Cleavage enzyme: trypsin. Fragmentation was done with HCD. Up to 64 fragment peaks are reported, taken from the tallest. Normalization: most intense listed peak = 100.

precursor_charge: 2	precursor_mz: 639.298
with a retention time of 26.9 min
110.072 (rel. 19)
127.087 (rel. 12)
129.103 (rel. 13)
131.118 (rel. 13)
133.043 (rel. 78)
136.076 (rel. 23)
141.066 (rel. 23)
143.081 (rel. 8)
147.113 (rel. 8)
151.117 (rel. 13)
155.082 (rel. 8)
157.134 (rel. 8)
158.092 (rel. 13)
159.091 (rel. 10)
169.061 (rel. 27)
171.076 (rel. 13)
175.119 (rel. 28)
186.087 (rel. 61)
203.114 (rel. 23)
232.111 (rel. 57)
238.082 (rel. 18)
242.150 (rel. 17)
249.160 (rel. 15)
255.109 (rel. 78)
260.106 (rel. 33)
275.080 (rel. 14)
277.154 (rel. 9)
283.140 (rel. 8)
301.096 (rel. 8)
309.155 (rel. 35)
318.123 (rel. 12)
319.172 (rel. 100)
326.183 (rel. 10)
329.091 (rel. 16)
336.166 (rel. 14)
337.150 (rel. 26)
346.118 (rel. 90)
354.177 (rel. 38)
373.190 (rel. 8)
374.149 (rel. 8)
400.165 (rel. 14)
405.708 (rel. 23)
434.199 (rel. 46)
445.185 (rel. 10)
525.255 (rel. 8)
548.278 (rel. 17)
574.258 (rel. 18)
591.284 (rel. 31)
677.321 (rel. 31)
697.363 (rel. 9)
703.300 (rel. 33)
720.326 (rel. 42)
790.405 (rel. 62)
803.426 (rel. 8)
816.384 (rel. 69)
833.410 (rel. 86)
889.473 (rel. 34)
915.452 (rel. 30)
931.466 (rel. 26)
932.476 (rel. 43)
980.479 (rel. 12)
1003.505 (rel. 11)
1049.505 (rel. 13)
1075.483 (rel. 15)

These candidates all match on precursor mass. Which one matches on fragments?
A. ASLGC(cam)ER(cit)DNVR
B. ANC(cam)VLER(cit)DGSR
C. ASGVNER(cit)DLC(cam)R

Select B (ANC(cam)VLER(cit)DGSR). Series b and y, matched ions: 1 for A, 10 for B and 1 for C.

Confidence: 90%
Explained peaks:
133.043 → imm. C(cam)
158.092 → a2
169.061 → b2-NH3
175.119 → y1
186.087 → b2
232.111 → internal-C(cam)V-CO
260.106 → internal-C(cam)V
275.080 → internal-NC(cam)
318.123 → a3
319.172 → y3
329.091 → b3-NH3
346.118 → b3
373.190 → internal-C(cam)VL
374.149 → internal-NC(cam)V
434.199 → y4
445.185 → b4
574.258 → y5-NH3
591.284 → y5
703.300 → y6-NH3
720.326 → y6
816.384 → y7-NH3
833.410 → y7
915.452 → y8-NH3
932.476 → y8
1075.483 → y9-NH3